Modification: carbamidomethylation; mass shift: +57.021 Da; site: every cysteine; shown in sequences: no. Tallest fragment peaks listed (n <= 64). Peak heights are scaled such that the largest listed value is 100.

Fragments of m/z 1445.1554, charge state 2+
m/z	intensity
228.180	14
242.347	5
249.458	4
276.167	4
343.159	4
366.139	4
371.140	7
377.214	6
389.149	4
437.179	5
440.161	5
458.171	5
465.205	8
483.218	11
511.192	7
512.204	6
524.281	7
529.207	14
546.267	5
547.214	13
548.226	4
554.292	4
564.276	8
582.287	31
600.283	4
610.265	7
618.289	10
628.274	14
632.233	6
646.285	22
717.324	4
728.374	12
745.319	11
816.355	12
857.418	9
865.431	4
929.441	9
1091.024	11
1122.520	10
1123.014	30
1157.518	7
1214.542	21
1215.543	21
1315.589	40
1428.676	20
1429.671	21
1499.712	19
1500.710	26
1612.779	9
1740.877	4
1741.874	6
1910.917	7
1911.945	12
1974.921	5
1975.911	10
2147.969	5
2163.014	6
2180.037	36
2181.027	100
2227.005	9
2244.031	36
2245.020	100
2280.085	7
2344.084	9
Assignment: M(ox)GPSSAVPGDSM(ox)QLAITGGNEEGFFTTR (confidence 99%)
Modifications: oxidation on M1 and oxidation on M12
Calculated monoisotopic mass: 2888.2957 Da
Error: +0.2 ppm
Explained intensity: 53%
Taxon: Homo sapiens
Fragment matches: [(276.167, "y2 +TR"), (377.214, "y3 +T"), (524.281, "y4 +F"), (728.374, "y6 +GF"), (857.418, "y7 +E"), (1157.518, "y10 +GNE"), (1214.542, "y11 +G"), (1315.589, "y12 +T"), (1428.676, "y13 +I"), (1499.712, "y14 +A"), (1612.779, "y15 +L"), (1974.921, "y18 +SM(ox)Q"), (2244.031, "y21 +PGD"), (1122.520, "y21 2+"), (389.149, "b4"), (547.214, "b6 +SA"), (646.285, "b7 +V"), (1910.917, "y18-CH4SO"), (2180.037, "y21-CH4SO"), (2227.005, "y21-NH3"), (371.140, "b4-H2O"), (458.171, "b5-H2O"), (483.218, "b6-CH4SO"), (529.207, "b6-H2O"), (582.287, "b7-CH4SO"), (628.274, "b7-H2O"), (618.289, "a7"), (343.159, "int. PSSA"), (632.233, "int. PGDSM(ox)Q"), (1215.543, "y11 isotope"), (1429.671, "y13 isotope"), (1500.710, "y14 isotope"), (1975.911, "y18 isotope")]

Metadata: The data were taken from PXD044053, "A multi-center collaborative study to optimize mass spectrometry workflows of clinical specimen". The sample was prepared from Homo sapiens. Pooled plasma or CSF digested with lab-specific protocols (in-gel, in-solution, SP3, PreOmics kits; trypsin or LysC-trypsin), iRT peptides spiked; nano/micro-flow LC on Orbitrap (Exploris, Q Exactive HF/HF-X) or timsTOF, DDA and DIA, ten replicates per setup. Peptides were produced with trypsin as the protease. The spectra were recorded with HCD fragmentation.